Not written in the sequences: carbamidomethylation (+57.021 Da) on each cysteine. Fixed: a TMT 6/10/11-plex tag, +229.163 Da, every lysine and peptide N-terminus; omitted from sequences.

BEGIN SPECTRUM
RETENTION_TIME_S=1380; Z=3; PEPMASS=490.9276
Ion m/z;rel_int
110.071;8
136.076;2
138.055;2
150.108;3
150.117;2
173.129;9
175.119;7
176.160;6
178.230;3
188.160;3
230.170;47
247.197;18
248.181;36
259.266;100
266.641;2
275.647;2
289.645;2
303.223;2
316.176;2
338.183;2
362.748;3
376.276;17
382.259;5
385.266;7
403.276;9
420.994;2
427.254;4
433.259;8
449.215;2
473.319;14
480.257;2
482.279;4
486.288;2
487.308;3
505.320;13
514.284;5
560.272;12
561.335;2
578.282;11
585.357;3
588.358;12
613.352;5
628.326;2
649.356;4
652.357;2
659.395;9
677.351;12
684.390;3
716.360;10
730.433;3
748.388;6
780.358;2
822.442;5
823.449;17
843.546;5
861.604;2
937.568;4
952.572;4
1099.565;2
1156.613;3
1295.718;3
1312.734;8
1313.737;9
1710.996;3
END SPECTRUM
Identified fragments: 376.276: y1 +K, 505.320: y2 +E, 652.357: y3 +M(+15.99), 578.282: b4, 677.351: b5 +V, 748.388: b6 +A, 487.308: y2-H2O, 588.358: y3-CH4SO, 659.395: y4-CH4SO, 730.433: y5-CH4SO, 427.254: b3-CH4SO, 514.284: b4-CH4SO, 560.272: b4-H2O, 613.352: b5-CH4SO, 684.390: b6-CH4SO, 649.356: a5, 230.170: cleaved tag
Proposed peptide: GM(+15.99)GSVAAM(+15.99)EK 90%
Modified residues: oxidation on M2 and oxidation on M8; Precursor mass error: -1.0 ppm; Intensity explained: 32%; Bond coverage: 6 of 9; Source protein: Inosine-5'-monophosphate dehydrogenase (guaB, P21879); Protein positions: 390-399; Neutral mass: 1469.761 Da; Order not fixed by the main ion series: G1-S4

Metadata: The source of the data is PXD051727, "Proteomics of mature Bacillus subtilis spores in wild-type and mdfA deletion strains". The sample is from Bacillus subtilis PY79. Sample details: strain: PY79; material: mature spores; extract: high pH reversed-phase peptide fraction; fraction: 6. The proteins had been digested by trypsin. Instrument | Orbitrap Fusion.